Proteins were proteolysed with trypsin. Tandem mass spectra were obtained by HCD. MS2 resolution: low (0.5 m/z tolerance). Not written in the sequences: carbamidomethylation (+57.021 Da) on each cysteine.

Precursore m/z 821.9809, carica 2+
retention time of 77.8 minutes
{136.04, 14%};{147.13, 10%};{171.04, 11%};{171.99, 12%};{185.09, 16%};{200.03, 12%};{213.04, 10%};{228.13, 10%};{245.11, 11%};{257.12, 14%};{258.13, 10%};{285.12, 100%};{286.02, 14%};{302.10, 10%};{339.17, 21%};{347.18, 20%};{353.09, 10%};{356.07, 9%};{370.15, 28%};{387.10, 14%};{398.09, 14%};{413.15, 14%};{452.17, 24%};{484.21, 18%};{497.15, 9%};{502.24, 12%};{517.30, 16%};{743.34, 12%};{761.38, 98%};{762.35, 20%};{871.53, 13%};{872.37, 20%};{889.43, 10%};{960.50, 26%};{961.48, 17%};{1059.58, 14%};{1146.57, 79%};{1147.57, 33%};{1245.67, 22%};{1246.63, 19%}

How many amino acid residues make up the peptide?
A total of 16 residues.

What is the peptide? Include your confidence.
  IGNLVSVAQPFGLSLK - 0.99

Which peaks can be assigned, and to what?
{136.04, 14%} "?";{147.13, 10%} "y1";{171.04, 11%} "b2";{171.99, 12%} "?";{185.09, 16%} "?";{200.03, 12%} "?";{213.04, 10%} "?";{228.13, 10%} "?";{245.11, 11%} "?";{257.12, 14%} "a3";{258.13, 10%} "?";{285.12, 100%} "b3";{286.02, 14%} "?";{302.10, 10%} "?";{339.17, 21%} "?";{347.18, 20%} "y3";{353.09, 10%} "?";{356.07, 9%} "?";{370.15, 28%} "a4";{387.10, 14%} "?";{398.09, 14%} "b4";{413.15, 14%} "?";{452.17, 24%} "?";{484.21, 18%} "?";{497.15, 9%} "b5";{502.24, 12%} "?";{517.30, 16%} "y5";{743.34, 12%} "y7-H2O";{761.38, 98%} "y7";{762.35, 20%} "y7 13C";{871.53, 13%} "y8-H2O";{872.37, 20%} "y8-NH3";{889.43, 10%} "y8";{960.50, 26%} "y9";{961.48, 17%} "?";{1059.58, 14%} "y10";{1146.57, 79%} "y11";{1147.57, 33%} "y11 13C";{1245.67, 22%} "y12";{1246.63, 19%} "y12 13C"

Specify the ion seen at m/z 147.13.
That peak, m/z 147.13, is y1: the last residue (K), charge 1+.

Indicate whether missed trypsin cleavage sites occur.
No missed cleavages.

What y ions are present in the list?
y1, y3, y5, y7, y8, y9, y10, y11 and y12.